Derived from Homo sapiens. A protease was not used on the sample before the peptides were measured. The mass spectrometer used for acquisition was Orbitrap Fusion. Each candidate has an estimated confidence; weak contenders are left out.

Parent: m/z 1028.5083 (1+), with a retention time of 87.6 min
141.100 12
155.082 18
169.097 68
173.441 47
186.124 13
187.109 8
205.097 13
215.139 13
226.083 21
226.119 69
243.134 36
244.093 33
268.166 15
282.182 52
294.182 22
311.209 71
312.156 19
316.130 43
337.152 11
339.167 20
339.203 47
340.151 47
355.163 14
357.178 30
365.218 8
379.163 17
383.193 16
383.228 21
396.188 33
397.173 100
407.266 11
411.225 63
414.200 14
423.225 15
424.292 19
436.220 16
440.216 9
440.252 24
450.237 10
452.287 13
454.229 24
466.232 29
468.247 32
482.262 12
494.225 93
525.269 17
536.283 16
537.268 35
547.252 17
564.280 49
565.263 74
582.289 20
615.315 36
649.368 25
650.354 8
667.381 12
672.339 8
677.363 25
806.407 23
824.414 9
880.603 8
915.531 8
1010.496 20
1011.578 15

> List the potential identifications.
QDLGPALEW - 0.99

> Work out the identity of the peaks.
y1: 205.097
GPA internal: 226.119
b2: 244.093
LGP internal: 268.166
PAL internal: 282.182
y2-H2O: 316.130
LGPA internal: 339.203
b3: 357.178
DLGP internal: 383.193
b4-H2O: 396.188
b4-NH3: 397.173
PALE internal: 411.225
b4: 414.200
b5-NH3: 494.225
b6-H2O: 564.280
b6-NH3: 565.263
b6: 582.289
y5: 615.315
y6: 672.339
b7-H2O: 677.363
b8-H2O: 806.407
b8: 824.414
precursor-H2O: 1010.496

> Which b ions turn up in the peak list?
b2, b3, b4, b6 and b8.

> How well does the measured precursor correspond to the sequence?
From the calculated m/z, 1028.5047, an error of +3.5 ppm follows.

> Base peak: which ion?
The m/z 397.173 peak is b4-NH3, meaning the first 4 residues (QDLG), charge 1+ after loss of ammonia.

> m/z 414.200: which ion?
The m/z 414.200 peak is b4, meaning the first 4 residues (QDLG), charge 1+.